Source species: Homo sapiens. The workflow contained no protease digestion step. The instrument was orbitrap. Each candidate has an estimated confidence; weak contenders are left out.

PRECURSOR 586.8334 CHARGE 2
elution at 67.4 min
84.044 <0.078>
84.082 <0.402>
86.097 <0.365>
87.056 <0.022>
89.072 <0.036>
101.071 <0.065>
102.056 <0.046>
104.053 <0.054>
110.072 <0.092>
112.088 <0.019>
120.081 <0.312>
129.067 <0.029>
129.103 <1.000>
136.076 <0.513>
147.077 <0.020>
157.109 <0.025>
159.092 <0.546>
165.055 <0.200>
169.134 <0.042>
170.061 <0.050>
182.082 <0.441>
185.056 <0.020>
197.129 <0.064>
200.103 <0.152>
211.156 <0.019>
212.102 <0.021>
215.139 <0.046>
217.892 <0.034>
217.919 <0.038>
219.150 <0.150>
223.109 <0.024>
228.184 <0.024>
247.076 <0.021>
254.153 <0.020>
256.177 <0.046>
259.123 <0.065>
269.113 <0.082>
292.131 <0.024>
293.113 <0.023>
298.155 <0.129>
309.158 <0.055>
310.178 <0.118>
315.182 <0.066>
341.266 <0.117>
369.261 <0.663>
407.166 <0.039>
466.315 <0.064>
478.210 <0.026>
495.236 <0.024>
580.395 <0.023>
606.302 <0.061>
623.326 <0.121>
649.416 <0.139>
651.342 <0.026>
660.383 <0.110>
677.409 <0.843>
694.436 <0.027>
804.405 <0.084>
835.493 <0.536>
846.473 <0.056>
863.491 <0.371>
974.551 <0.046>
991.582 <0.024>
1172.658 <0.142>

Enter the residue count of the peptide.
It contains 9 residues.

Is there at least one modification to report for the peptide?
No reportable modification.

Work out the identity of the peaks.
m/z 182.082: y1
m/z 310.178: y2
m/z 804.405: y6
m/z 256.177: b2
m/z 369.261: b3
m/z 466.315: b4
m/z 677.409: b6
m/z 863.491: b7
m/z 991.582: b8
m/z 660.383: b6-NH3
m/z 974.551: b8-NH3
m/z 228.184: a2
m/z 341.266: a3
m/z 649.416: a6
m/z 835.493: a7
m/z 1172.658: p
m/z 212.102: int. PN
m/z 309.158: int. PPN
m/z 315.182: int. WK
m/z 495.236: int. PPNW
m/z 84.082: immonium K-NH3
m/z 86.097: immonium L/I
m/z 87.056: immonium N
m/z 112.088: immonium R-NH3
m/z 136.076: immonium Y
m/z 159.092: immonium W

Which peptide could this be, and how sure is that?
RVLPPNWKY - 99%

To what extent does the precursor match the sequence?
The mass error is +1.7 ppm, as the calculated m/z is 586.8324.

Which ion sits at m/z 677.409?
The ion b6 accounts for m/z 677.409: the first 6 residues (RVLPPN), charge 1+.

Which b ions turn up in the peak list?
b2, b3, b4, b6, b7 and b8.

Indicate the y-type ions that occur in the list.
y1, y2 and y6.